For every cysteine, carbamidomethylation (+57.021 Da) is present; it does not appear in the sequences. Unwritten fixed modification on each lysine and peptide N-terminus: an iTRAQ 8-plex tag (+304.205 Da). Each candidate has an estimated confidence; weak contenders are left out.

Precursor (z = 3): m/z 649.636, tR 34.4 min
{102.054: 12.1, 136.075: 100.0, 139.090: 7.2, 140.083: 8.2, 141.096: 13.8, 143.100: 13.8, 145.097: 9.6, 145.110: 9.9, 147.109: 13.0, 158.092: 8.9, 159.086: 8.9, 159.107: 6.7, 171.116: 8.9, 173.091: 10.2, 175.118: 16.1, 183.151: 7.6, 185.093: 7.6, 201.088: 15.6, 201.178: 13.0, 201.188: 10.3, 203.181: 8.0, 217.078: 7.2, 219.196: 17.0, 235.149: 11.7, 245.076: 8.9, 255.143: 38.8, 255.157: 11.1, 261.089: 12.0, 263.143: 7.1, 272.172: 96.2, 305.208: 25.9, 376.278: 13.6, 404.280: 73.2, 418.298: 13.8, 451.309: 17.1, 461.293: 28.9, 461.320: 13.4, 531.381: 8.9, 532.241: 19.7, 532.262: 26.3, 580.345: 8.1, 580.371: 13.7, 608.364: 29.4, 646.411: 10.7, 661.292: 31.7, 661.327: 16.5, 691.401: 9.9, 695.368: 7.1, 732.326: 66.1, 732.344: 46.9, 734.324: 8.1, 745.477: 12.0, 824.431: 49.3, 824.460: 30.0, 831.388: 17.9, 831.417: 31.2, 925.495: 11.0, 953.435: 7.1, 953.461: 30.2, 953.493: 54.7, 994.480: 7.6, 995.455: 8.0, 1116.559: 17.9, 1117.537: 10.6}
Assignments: 102.054 -> E immonium; 136.075 -> Y immonium; 158.092 -> y1-NH3; 173.091 -> AE-CO internal; 175.118 -> y1; 201.088 -> AE internal; 245.076 -> DE internal; 255.143 -> y2-NH3; 261.089 -> EM internal; 272.172 -> y2; 404.280 -> b1; 461.293 -> b2; 532.262 -> y4; 580.371 -> a3; 608.364 -> b3; 661.292 -> y5; 691.401 -> b4-H2O; 732.326 -> y6; 824.460 -> b5; 831.417 -> y7; 925.495 -> a6; 953.493 -> b6; 994.480 -> y8; 1116.559 -> b7
Peptide call: VGFTDEYVAEMEPR [0.99]
Modified residues: only the fixed ones | Elemental formula: C79[13C]7H131N20[15N]O28S | Share of listed intensity explained: 58% | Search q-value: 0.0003 | Precursor neutral mass: 1945.886 Da | Order taken from the database: T4-D5, M11-E12

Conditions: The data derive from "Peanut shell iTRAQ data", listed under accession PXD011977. Sample source (organism): Arachis hypogaea. Sample details: run type: fraction series; material: shell; extract: high-pH reversed-phase peptide fraction; itraq channels: mixed treatment conditions. Cleavage enzyme: trypsin. These spectra were measured on TripleTOF 5600.